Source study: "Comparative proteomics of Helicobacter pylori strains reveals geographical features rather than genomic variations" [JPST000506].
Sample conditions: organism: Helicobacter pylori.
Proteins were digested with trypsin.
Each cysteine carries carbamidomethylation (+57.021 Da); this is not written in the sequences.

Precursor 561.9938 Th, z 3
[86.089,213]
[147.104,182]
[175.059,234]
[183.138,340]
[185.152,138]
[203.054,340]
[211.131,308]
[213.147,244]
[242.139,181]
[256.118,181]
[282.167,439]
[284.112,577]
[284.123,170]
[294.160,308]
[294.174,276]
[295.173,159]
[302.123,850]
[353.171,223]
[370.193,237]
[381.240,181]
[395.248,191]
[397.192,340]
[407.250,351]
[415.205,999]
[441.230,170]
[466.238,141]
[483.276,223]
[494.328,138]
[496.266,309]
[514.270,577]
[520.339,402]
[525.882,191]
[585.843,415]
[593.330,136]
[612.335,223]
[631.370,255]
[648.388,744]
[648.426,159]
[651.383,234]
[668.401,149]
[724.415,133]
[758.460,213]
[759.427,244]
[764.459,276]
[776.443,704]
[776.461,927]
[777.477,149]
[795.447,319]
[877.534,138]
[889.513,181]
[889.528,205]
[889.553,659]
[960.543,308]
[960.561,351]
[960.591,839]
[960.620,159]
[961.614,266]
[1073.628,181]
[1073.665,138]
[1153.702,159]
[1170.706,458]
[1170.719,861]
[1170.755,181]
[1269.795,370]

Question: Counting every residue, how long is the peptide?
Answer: Number of residues: 15.

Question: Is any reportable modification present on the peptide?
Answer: No reportable modification.

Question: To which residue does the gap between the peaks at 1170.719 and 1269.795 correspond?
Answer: Taking the difference yields 99.076, in agreement with valine (V), residue mass 99.068.

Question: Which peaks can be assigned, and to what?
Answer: 294.174 is y2 +FK, 520.339 is y4 +IL, 776.461 is y6 +QQ, 889.553 is y7 +L, 960.591 is y8 +A, 1073.665 is y9 +L, 1170.719 is y10 +P, 1269.795 is y11 +V, 724.415 is b7, 795.447 is b8 +A, 631.370 is y5-NH3, 759.427 is y6-NH3, 1153.702 is y10-NH3, 284.123 is b3-H2O, 496.266 is b5-H2O, 593.330 is b6-H2O, 651.383 is internal PLALQQ

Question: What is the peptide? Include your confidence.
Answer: DSVLVPLALQQILFK
Assignment confidence: 99%